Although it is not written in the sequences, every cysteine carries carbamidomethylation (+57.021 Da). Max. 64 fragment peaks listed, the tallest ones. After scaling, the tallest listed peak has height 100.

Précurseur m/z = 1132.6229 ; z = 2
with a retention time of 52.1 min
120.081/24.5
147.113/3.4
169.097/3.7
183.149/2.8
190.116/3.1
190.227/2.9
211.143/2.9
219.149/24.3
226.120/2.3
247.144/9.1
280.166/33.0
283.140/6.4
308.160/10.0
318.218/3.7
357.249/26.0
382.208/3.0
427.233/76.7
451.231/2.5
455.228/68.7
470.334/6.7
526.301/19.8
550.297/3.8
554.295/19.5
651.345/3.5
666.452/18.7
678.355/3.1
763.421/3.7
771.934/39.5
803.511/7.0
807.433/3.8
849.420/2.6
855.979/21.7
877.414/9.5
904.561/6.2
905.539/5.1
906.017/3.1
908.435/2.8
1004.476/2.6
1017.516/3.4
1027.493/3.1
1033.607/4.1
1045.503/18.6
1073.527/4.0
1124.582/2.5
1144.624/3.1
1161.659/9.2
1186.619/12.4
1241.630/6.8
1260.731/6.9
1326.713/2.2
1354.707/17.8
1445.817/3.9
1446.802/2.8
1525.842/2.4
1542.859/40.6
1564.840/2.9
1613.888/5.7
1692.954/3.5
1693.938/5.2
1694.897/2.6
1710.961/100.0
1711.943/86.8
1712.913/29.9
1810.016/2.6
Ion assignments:
147.113 → y1+
357.249 → y3+
470.334 → y4+
666.452 → y6+
803.511 → y7+
904.561 → y8+
1033.607 → y9+
1161.659 → y10+
1260.731 → y11+
1445.817 → y13+
1542.859 → y14+
771.934 → y14++
1613.888 → y15+
1710.961 → y16+
855.979 → y16++
1810.016 → y17+
308.160 → b3+
455.228 → b4+
554.295 → b5+
651.345 → b6+
1144.624 → y10-NH3+
1525.842 → y14-NH3+
763.421 → y14-NH3++
1692.954 → y16-H2O+
1693.938 → y16-NH3+
280.166 → a3+
427.233 → a4+
526.301 → a5+
169.097 → int PA
183.149 → int LP-CO
211.143 → int LP
219.149 → int VF-CO
226.120 → int APG
247.144 → int VF
283.140 → int PGQ
382.208 → int PGQV
451.231 → int PAPGQ
550.297 → int PAPGQV
120.081 → imm. F
Sequence: (pyro)-QPVFVPAPGQVQETHPVLPLK
Assignment confidence: high, 99%
Calculated mass: 2263.2365 Da
Matched intensity: 73%
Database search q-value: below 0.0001
Protein: Involucrin (IVL, A0ABI0P6Q9)
Organism: Bos taurus
Residues whose order the peaks leave open: Q1-V3, G9-Q10, P16-V17, P19-L20

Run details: The sample comes from Bos taurus. Sample conditions: strain: Holstein; material: rumen epithelium. Proteins were proteolysed with trypsin. Tandem mass spectra were obtained on Q Exactive HF by means of HCD fragmentation.